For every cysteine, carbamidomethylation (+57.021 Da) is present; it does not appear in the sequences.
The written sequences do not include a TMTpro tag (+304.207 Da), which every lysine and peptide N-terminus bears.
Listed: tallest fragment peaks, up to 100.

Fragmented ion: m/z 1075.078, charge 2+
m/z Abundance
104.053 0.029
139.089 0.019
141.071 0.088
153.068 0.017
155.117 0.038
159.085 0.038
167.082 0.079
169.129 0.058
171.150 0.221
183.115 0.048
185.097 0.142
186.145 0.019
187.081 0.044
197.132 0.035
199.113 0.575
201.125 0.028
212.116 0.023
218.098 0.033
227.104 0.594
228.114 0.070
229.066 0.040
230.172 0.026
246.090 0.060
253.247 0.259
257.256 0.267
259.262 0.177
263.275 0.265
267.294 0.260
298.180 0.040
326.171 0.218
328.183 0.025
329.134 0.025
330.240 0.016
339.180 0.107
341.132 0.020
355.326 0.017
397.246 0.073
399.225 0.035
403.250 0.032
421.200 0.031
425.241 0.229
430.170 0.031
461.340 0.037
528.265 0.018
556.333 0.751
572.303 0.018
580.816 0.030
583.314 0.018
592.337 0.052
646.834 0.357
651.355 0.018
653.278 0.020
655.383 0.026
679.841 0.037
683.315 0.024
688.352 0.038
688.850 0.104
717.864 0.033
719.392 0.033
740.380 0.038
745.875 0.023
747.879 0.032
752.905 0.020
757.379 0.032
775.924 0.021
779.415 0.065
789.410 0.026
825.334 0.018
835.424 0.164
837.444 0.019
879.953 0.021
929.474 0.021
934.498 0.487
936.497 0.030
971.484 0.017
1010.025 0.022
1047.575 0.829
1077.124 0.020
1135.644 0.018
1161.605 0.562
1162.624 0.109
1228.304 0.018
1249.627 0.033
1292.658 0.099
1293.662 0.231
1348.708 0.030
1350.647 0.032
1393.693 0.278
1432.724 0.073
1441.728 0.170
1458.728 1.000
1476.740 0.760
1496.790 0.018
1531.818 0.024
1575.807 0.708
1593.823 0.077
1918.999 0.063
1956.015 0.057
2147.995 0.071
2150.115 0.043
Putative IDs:
#1 TWGADVINMTTVPEVVL - 99%
Modifications: only the fixed ones | Explained intensity: 44% | Cleavages seen: 10 of 16 | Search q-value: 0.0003 | Protein: S-methyl-5'-thioadenosine phosphorylase (MTAP, G3I0I7) | Precursor neutral mass: 2148.141 Da | Specificity: one end was not made by the enzyme | Order not fixed by the main ion series: T1-W2, G3-D5, T11-V12, P13-E14, V16-L17
What each peak is: {"imm. M": 104.053, "int. VPE": 326.171, "int. DVI": 328.183, "y3": 330.240, "int. ADVI": 399.225, "int. VPEV": 425.241, "int. WGAD": 430.170, "y5": 556.333, "b2": 592.337, "b5": 835.424, "b6": 934.498, "b7": 1047.575, "b8": 1161.605, "b9": 1292.658, "b10": 1393.693, "b11-18": 1476.740, "b12-18": 1575.807, "b12": 1593.823, "b15": 1918.999}

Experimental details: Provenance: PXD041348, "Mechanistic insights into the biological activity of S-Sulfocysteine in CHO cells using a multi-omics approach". Sample species: Cricetulus griseus. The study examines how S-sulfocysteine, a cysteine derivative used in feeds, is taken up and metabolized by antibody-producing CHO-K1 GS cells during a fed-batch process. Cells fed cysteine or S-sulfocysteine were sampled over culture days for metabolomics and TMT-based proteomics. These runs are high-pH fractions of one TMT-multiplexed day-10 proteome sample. The sample: run type: fraction series; strain: CHO-K1 GS; material: cells; extract: tryptic peptides, high pH reversed-phase fraction; fraction: fraction 3. The digesting enzyme was trypsin. MS instrument: timsTOF Pro.